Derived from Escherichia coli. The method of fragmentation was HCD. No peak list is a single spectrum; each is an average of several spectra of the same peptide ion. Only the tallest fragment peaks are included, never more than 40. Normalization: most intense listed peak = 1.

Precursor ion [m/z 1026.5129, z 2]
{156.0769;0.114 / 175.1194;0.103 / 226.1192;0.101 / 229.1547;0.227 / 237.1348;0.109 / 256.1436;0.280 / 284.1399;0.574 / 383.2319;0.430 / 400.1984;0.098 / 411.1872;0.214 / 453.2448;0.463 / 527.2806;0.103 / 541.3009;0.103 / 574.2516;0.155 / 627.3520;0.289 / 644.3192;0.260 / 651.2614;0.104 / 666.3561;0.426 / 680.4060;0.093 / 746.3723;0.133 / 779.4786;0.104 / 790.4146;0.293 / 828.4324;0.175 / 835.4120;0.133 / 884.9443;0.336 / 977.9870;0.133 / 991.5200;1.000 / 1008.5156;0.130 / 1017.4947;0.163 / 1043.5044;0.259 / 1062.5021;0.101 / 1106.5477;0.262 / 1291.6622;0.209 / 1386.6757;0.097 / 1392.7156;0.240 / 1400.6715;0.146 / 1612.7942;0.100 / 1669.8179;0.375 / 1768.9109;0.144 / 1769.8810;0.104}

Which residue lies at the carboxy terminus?
R (arginine).

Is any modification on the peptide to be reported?
No, there is none to report.

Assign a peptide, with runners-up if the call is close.
  PWVGGYTGKDPLDNIYTR (99%)

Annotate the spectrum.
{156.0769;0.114 ? / 175.1194;0.103 y1 / 226.1192;0.101 ? / 229.1547;0.227 ? / 237.1348;0.109 ? / 256.1436;0.280 a2 / 284.1399;0.574 b2 / 383.2319;0.430 ? / 400.1984;0.098 int WVGG / 411.1872;0.214 ? / 453.2448;0.463 ? / 527.2806;0.103 ? / 541.3009;0.103 ? / 574.2516;0.155 ? / 627.3520;0.289 ? / 644.3192;0.260 ? / 651.2614;0.104 ? / 666.3561;0.426 y5 / 680.4060;0.093 ? / 746.3723;0.133 ? / 779.4786;0.104 ? / 790.4146;0.293 ? / 828.4324;0.175 ? / 835.4120;0.133 y15++ / 884.9443;0.336 y16++ / 977.9870;0.133 y17++ / 991.5200;1.000 y8 / 1008.5156;0.130 ? / 1017.4947;0.163 ? / 1043.5044;0.259 b10-H2O / 1062.5021;0.101 ? / 1106.5477;0.262 y9 / 1291.6622;0.209 y11 / 1386.6757;0.097 b13 / 1392.7156;0.240 y12 / 1400.6715;0.146 ? / 1612.7942;0.100 y14 / 1669.8179;0.375 y15 / 1768.9109;0.144 ? / 1769.8810;0.104 ?}

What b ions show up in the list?
b2 and b13.